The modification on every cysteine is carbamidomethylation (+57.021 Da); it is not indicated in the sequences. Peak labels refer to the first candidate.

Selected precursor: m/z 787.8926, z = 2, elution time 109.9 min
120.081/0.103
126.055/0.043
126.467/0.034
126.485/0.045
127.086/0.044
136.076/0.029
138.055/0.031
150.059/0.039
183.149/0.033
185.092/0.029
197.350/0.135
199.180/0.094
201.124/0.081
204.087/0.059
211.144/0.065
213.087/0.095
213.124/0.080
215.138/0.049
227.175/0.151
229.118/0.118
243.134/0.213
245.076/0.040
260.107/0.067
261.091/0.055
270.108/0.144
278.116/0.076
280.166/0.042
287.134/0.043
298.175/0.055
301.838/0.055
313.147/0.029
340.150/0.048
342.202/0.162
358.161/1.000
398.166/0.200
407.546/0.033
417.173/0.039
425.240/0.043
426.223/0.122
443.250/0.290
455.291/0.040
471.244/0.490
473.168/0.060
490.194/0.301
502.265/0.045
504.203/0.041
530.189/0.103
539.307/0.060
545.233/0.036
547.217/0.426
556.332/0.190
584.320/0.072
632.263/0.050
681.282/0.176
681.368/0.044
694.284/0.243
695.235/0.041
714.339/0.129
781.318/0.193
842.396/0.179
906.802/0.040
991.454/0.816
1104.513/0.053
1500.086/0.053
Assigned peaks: 358.161: b3; 991.454: y9; 471.244: b4; 547.217: y5; 490.194: y4; 443.250: a4; 694.284: y6; 243.134: b2; 398.166: internal-GPDQ; 781.318: y7; 342.202: internal-DLL; 227.175: internal-LL; 270.108: internal-GPD; 229.118: internal-DL; 120.081: immonium F; 530.189: y5-17; 213.087: internal-PD; 199.180: internal-LL-28; 201.124: internal-LS; 278.116: y2; 260.107: y2-18; 211.144: internal-LP; 473.168: y4-17; 298.175: internal-PLS; 261.091: y2-17; 215.138: a2; 340.150: b3-18; 502.265: internal-PLSFG; 280.166: internal-PLS-18; 245.076: internal-ED; 417.173: internal-FGPD; 150.059: y1; 183.149: internal-LP-28; 185.092: internal-PD-28
Possible peptides:
1. LEDLLPLSFGPDQM - 0.99
Mods: none
Elemental formula: C71H111N15O23S
Monoisotopic mass: 1573.7698 Da
Error: +0.5 ppm
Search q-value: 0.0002
Protein match: CMP/dCMP-type deaminase domain-containing protein (SMACR_12837, A0A8S8ZZ39)
Location: 161-174
Observed mass: 1573.771 Da
Termini: one end was not made by the enzyme
Order not fixed by the main ion series: L1-E2, P6-L7, P11-D12

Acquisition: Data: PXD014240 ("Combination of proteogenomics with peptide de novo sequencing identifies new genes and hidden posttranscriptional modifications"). Taxonomy: Sordaria macrospora. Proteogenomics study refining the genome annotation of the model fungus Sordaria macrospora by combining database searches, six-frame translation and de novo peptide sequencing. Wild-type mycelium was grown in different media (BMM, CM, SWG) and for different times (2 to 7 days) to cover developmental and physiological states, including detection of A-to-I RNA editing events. Sample details: strain: R19027 (wild type); genotype: wild type; genome: PRJNA391581; material: mycelium; time: 7 days; medium: BMM liquid medium; method: trypsin digestion, pH 8. Digestion enzyme: trypsin.